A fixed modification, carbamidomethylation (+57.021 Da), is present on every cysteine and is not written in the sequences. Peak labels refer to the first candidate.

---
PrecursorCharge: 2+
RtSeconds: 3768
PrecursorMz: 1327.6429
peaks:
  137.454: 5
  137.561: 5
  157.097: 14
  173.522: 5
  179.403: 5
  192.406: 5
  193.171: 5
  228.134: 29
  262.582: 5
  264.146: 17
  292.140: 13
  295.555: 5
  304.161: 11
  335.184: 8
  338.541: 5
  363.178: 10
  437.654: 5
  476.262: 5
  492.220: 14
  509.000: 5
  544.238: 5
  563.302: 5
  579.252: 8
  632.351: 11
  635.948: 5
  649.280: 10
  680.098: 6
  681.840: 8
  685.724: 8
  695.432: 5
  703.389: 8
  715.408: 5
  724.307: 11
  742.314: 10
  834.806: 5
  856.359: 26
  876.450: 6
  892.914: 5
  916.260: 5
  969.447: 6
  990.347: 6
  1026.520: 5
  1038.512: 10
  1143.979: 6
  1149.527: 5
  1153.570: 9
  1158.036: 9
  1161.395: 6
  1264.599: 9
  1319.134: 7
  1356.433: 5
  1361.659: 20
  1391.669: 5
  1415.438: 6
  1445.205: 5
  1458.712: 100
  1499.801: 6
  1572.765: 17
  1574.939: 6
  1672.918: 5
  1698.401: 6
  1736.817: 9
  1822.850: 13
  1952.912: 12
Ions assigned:
b1 157.097
b2 228.134
int PGH 292.140
y2 304.161
int PGHA 363.178
int PGHAE 492.220
y4-18 544.238
int PGHAES 579.252
b6 632.351
y5 649.280
b7 703.389
y8 1038.512
y10 1264.599
precursor-17^2 1319.134
y11 1361.659
y12 1458.712
y13 1572.765
y15 1822.850
Best match: (carb)-LALPGHAESYNPPPEYLLSEEER
Est. probability: 99%
PTMs: carbamylation on the N-terminus; Molecular formula: C118H176N30O40; Theoretical neutral mass: 2653.2660 Da; Precursor mass error: +2.0 ppm; Explained intensity: 50%; Source protein: Ribosome biogenesis protein BOP1 (BOP1, Q14137); Species: Homo sapiens; Residues whose order the peaks leave open: L3-H6, S9-Y10, P14-E15, Y16-L18, S19-E21, E22-R23

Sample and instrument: Species: Homo sapiens. Sample conditions: clinical group: histologically normal; time: adult; material: CD4+ T cells; extract: basic reversed-phase peptide fractionation; method: basic reversed-phase fractionation, LTQ Orbitrap Elite; fraction: 06. The sample was digested using trypsin. Dissociation method: HCD.